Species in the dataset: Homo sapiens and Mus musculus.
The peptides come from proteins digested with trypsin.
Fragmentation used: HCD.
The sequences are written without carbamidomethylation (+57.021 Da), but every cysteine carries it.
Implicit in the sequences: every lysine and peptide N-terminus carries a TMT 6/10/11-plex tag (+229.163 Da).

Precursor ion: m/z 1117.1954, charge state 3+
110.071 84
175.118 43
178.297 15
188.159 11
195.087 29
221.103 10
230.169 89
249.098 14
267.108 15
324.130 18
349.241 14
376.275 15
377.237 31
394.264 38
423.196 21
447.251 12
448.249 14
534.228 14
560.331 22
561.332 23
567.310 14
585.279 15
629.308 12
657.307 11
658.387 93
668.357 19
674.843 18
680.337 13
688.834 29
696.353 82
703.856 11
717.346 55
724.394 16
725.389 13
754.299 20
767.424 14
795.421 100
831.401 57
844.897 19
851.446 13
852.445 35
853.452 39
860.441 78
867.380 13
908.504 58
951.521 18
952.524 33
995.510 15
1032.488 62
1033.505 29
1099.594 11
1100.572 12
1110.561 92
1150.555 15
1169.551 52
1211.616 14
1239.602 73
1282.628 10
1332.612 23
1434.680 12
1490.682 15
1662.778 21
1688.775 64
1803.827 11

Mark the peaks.
y1 +R = 175.118; y5 = 658.387; y7 +SD = 860.441; y9 +GD = 1032.488; y10 +H = 1169.551; y10^2 = 585.279; y11 +Y = 1332.612; y13 +GT = 1490.682; y15 +PT = 1688.775; y15^2 = 844.897; b1 +F = 377.237; b2 +W[+3.9949] = 567.310; b3 +E = 696.353; b4 +V = 795.421; b5 +I = 908.504; b7 +SD = 1110.561; b8 +E = 1239.602; b9^2 +H = 688.834; b10^2 +G = 717.346; b12^2 +ID = 831.401; a1 = 349.241; a3 = 668.357; a4 = 767.424; a8 = 1211.616; internal HG = 195.087; internal EH-H2O = 249.098; internal EH = 267.108; internal EHG = 324.130; internal HGID = 423.196; imm. H = 110.071; cleaved tag = 230.169

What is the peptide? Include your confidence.
  FW[+3.9949]EVISDEHGIDPTGTYHGDSDLQLER [0.90]

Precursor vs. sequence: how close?
Since the calculated m/z is 1117.1985, the error works out to -2.8 ppm.

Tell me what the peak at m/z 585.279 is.
Ion: y10^2. m/z: 585.279. Corresponds to the last 10 residues (HGDSDLQLER), charge 2+.